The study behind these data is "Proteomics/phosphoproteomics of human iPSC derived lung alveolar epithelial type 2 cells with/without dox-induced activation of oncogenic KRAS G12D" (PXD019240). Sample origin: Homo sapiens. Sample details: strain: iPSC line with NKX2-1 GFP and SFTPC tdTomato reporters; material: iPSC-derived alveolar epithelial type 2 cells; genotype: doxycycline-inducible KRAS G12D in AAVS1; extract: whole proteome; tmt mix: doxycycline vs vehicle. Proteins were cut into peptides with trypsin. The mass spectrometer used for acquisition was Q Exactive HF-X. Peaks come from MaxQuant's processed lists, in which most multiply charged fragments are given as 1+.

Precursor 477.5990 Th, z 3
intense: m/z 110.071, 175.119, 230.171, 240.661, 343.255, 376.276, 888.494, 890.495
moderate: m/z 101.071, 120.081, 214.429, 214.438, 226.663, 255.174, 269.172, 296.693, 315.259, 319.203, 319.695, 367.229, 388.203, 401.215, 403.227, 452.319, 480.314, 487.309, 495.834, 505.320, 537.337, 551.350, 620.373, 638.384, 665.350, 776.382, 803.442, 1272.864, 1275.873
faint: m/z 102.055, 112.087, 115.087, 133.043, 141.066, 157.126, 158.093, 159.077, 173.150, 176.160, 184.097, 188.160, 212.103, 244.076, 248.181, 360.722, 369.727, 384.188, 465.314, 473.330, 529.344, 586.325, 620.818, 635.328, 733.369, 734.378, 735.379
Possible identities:
#1 (+229.16)-LHGTQC(+57.02)EK(+229.16)	0.99
Modified residues: a TMT 6/10/11-plex tag on the N-terminus, carbamidomethylation on C6 and a TMT 6/10/11-plex tag on K8
Molecular formula: C55[13C]8H105N15[15N]2O18S
Error: -0.1 ppm
Share of listed intensity explained: 48%
Protein: Protein TASOR 2 (TASOR2, Q5VWN6)
Protein positions: 1427-1434
Protein's organism: Homo sapiens
Observed mass: 1429.775 Da
Residues whose order the peaks leave open: none
Marked peaks: y1 +K(+229.16) at 376.276, y2 +E at 505.320, y3 +C(+57.02) at 665.350, b1 +(+229.16)-L at 343.255, b2 +H at 480.314, b2^2 at 240.661, b3 +G at 537.337, b3^2 at 269.172, b4 +T at 638.384, b4^2 at 319.695, y2-H2O at 487.309, y4-NH3 at 776.382, y4-H2O^2 at 388.203, b4-H2O at 620.373, a1 at 315.259, a2 at 452.319, immonium Q at 101.071, immonium E at 102.055, immonium H at 110.071, immonium C(cam) at 133.043, cleaved tag at 230.171